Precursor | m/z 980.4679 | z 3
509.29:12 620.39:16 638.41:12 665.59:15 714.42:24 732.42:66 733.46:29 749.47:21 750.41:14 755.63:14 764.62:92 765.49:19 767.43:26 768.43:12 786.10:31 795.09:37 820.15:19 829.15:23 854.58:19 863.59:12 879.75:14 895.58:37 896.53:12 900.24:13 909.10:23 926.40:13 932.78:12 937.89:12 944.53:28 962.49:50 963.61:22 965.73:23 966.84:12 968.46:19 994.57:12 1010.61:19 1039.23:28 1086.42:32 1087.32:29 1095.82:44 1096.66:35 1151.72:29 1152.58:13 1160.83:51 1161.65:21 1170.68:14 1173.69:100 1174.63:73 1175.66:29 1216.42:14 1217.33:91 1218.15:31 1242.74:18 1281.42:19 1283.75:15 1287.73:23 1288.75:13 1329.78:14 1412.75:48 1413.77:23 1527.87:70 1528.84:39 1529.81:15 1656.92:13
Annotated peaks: 509.29 [y4]; 638.41 [y5 +E]; 767.43 [y6 +E]; 895.58 [y7 +K]; 994.57 [y8 +V]; 1242.74 [y10 +FT]; 1329.78 [y11 +S]; 665.59 [y11^2]; 1527.87 [y13 +PT]; 764.62 [y13^2]; 1656.92 [y14 +E]; 829.15 [y14^2]; 965.73 [y16^2 +C[Carbamidomethyl]I]; 1039.23 [y17^2 +F]; 1160.83 [y19^2 +EN]; 1217.33 [y20^2 +L]; 1281.42 [y21^2 +K]; 854.58 [y21^3]; 909.10 [y22^3 +Y]; 937.89 [y23^3 +S]; 620.39 [b6]; 749.47 [b7 +E]; 863.59 [b8 +N]; 1010.61 [b9 +F]; 1170.68 [b10 +C[Carbamidomethyl]]; 1283.75 [b11 +I]; 1412.75 [b12 +E]; 1216.42 [b21^2]; 820.15 [y14-H2O^2]; 732.42 [b7-NH3]; 755.63 [b13^2 or y13-H2O^2]; 1095.82 [y9 or y18^2]; 1151.72 [b20^2 or y19-H2O^2]; 733.46 [b7-NH3+i]; 768.43 [y6+i]; 896.53 [y7+i]; 1413.77 [b12+i]; 1528.84 [y13+i]
First choice: AGSYKLENFC[Carbamidomethyl]IEPTSFTVKEESQFK
Confidence: confident, 99%
Modifications: carbamidomethylation on C10
Calculated monoisotopic mass: 2938.4059 Da
Precursor error: -8.2 ppm
Share of listed intensity explained: 59%
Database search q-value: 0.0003
Stretches of unproven order: A1-G2, P13-T14, F16-T17, S22-K25

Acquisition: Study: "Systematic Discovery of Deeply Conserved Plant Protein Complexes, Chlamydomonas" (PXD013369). The sample derives from Chlamydomonas reinhardtii. Sample conditions: run type: fraction series; strain: UTEX 2337 (cell wall-less); material: whole cells; extract: nuclear extract (CelLytic PN kit); method: size exclusion fractionation (BioSep-SEC-s4000), Orbitrap Fusion; fraction: 34. The protease used was trypsin. MS2 resolution: low (0.5 m/z tolerance).